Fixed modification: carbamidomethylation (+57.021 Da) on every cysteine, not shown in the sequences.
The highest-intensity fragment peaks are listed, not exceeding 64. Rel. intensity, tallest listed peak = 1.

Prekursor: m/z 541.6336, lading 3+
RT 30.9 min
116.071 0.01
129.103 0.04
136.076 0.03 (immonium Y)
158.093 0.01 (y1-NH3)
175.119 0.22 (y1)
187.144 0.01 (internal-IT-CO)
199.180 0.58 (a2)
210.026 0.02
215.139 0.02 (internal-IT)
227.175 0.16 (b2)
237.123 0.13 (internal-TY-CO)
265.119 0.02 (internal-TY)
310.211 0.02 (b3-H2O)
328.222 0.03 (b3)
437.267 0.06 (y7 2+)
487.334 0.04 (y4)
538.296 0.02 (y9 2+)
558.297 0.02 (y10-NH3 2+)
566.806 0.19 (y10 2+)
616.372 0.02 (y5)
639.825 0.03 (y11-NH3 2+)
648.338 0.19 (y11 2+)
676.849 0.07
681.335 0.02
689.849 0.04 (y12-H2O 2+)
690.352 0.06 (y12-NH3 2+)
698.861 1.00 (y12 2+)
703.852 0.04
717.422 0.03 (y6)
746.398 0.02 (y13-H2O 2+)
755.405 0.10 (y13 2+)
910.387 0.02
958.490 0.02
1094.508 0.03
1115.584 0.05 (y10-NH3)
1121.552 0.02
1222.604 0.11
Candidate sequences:
#1 LITYGSDRTEALKR: 0.99
Mods: none
Intensity explained: 89%
Organism: Homo sapiens
Precursor neutral mass: 1621.879 Da

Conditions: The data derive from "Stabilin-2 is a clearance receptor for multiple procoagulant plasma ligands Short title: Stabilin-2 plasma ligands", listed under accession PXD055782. The sample comes from Homo sapiens. The sample: material: cultured cells incubated with human plasma; treatment: human plasma and biotin (TurboID proximity labeling); extract: streptavidin pull-down of biotinylated proteins. The digestion used trypsin. Setup: Q Exactive, HCD.